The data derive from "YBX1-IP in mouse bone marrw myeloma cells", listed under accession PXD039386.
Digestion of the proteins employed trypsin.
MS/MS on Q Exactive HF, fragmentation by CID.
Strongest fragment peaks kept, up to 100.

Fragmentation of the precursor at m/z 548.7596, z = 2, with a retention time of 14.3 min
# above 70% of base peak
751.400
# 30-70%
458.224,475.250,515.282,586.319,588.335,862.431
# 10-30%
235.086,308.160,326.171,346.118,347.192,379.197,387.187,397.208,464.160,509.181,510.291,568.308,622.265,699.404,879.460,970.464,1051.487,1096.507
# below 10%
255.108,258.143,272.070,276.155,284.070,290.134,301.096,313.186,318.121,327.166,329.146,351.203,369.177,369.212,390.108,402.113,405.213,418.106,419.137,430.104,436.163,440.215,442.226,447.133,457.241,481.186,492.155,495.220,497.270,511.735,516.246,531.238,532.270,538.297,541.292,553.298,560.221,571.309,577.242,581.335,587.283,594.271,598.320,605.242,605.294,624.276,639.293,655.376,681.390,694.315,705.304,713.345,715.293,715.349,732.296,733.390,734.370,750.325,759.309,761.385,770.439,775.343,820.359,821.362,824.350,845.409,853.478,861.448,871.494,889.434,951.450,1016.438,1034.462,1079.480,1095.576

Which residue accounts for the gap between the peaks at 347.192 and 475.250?
The peaks are 128.058 apart, matching glutamine (Q) with residue mass 128.059.

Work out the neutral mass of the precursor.
From (m/z − 1.00728) × 2 we get 1095.505 Da.

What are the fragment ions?
m/z 276.155: y2
m/z 347.192: y3
m/z 475.250: y4
m/z 588.335: y5
m/z 751.400: y6
m/z 879.460: y7
m/z 346.118: b2
m/z 509.181: b3
m/z 622.265: b4
m/z 750.325: b5
m/z 821.362: b6
m/z 258.143: y2-H2O
m/z 457.241: y4-H2O
m/z 458.224: y4-NH3
m/z 571.309: y5-NH3
m/z 733.390: y6-H2O
m/z 734.370: y6-NH3
m/z 861.448: y7-H2O
m/z 862.431: y7-NH3
m/z 492.155: b3-NH3
m/z 605.242: b4-NH3
m/z 318.121: a2
m/z 481.186: a3
m/z 594.271: a4
m/z 1096.507: precursor
m/z 313.186: internal-LQA
m/z 329.146: internal-QAE
m/z 405.213: internal-QYL
m/z 442.226: internal-LQAE

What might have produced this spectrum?
(cam)-C(cam)QYLQAEK (confidence 0.90)